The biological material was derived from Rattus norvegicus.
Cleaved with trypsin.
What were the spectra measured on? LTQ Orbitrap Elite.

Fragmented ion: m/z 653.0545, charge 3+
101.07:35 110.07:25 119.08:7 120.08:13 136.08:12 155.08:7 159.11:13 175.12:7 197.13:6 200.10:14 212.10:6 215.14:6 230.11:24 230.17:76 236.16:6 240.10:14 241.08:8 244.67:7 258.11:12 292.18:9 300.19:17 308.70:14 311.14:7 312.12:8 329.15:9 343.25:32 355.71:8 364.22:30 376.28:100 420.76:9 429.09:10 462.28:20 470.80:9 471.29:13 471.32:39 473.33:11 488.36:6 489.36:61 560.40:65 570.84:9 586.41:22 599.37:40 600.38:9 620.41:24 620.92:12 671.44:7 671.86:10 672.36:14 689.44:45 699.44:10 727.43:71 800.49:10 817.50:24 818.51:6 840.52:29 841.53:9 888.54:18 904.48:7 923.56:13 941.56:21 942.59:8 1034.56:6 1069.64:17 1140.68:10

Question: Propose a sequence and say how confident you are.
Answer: (tmt)-LQQQLTQAQEALK(tmt)
Estimated probability: 0.99

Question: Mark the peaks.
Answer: Imm-Q 101.07 | internal LT-H2O 197.13 | internal QA 200.10 | internal TQ-H2O 212.10 | internal LT 215.14 | internal TQ 230.11 | tag ion 230.17 | internal QE-H2O 240.10 | internal QE 258.11 | internal AQE-H2O 311.14 | internal AQE 329.15 | b1 343.25 | y1 376.28 | b2 471.32 | y2 489.36 | y3 560.40 | b3 599.37 | y4 689.44 | b4 727.43 | y5 817.50 | b5 840.52 | y6 888.54 | b6 941.56

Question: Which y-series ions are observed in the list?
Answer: y1, y2, y3, y4, y5 and y6.

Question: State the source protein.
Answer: Transducin beta-like protein 2 (Tbl2, A6J0E6), residues 423 to 435.

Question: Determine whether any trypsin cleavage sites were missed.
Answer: No missed sites.

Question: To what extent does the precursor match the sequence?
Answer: Compared with the calculated m/z (653.0543), the error amounts to +0.4 ppm.